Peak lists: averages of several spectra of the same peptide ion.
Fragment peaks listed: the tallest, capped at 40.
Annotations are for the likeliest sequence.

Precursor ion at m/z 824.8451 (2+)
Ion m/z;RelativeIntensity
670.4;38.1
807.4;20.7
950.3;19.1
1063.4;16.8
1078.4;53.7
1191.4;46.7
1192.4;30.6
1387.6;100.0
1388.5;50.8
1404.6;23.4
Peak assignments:
y13+	1387.6
y13+ iso1	1388.5
y11+	1191.4
y11+ iso1	1192.4
Potential peptides:
1. NM[Oxidation]PVEEGGPGEEMEK	low
2. NMPVEEGGPGEEM[Oxidation]EK	very low

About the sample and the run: The sample is from Zea mays. Note that fragmentation was by HCD. Fragments were measured at unit resolution, so match them within 0.5 m/z.